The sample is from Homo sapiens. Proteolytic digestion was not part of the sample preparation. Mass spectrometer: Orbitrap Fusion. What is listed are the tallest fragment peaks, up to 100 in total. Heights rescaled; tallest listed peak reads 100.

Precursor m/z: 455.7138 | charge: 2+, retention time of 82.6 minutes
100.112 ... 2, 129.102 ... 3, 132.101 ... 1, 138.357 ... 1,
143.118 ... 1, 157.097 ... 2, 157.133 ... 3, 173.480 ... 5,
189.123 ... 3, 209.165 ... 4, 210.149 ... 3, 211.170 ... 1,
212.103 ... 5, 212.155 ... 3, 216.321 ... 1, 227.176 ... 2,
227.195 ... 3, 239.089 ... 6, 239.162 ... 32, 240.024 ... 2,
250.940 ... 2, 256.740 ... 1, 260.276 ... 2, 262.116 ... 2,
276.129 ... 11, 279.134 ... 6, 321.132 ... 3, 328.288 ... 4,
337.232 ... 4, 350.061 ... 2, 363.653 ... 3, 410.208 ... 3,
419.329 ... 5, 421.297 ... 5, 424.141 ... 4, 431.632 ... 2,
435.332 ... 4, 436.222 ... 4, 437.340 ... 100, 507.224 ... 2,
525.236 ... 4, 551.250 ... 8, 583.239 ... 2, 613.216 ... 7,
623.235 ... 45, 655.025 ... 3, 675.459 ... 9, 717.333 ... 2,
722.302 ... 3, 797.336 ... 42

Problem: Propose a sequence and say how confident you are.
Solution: LLACM(ox)CAGL
Conf.: 99%
Competing matches: none in contention

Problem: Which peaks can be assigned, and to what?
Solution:
ion	m/z
y1	132.10
y2	189.12
y6	613.22
y8	797.34
b2	227.18
b7	722.30
b2-H2O	209.17

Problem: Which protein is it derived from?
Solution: Immunoglobulin superfamily DCC subclass member 4 (IGDCC4, Q8TDY8), residues 970 to 978.

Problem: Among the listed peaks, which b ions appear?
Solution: b2 and b7.

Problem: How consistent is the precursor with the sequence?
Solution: Calc. m/z 455.7134, error +0.9 ppm.